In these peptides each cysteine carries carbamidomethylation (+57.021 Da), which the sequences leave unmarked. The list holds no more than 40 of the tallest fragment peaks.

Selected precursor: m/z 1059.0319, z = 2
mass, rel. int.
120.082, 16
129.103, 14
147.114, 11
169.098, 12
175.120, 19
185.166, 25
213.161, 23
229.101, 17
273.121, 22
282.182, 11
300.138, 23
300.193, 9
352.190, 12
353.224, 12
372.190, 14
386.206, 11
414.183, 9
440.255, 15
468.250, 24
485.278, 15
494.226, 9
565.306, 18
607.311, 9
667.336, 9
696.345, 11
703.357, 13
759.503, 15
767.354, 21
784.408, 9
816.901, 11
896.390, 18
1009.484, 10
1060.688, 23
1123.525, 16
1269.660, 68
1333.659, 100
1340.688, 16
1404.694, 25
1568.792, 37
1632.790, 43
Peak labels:
y1-H2O: 129.103
y1: 147.114
int. AP: 169.098
a2: 185.166
b2: 213.161
int. PM: 229.101
int. SAN: 273.121
b3-H2O: 282.182
int. PMA: 300.138
b3: 300.193
b4-H2O: 353.224
int. LSAN: 386.206
int. ANPM: 414.183
b5-NH3: 468.250
b5: 485.278
y4: 494.226
b6-NH3: 565.306
y5: 607.311
y11++: 667.336
b7-NH3: 696.345
y6: 767.354
b8: 784.408
y14++: 816.901
y7: 896.390
y8: 1009.484
y9: 1123.525
y11-CH4SO: 1269.660
y11: 1333.659
y12: 1404.694
y14-CH4SO: 1568.792
y14: 1632.790
Best match: VLSANPMAPLNIECLM(+15.99)AEK (0.99)
Mods: oxidation on M16; Elemental formula: C90H153N23O29S3; Precursor mass error: +5.9 ppm; Intensity explained: 82%; Bonds covered: 12 of 18; Order not shown by the fragments: V1-L2, A4-N5, P6-M7, P9-L10, M16-E18

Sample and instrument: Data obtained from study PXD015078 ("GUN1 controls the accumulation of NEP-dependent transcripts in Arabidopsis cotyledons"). The sample derives from Arabidopsis thaliana. Experimental condition: strain: Col-0; genotype: wild type; material: seedlings (cotyledons); treatment: lincomycin; time: 6 days after sowing; extract: soluble protein fraction. Protein digestion was performed with trypsin. What were the spectra measured on? Q Exactive.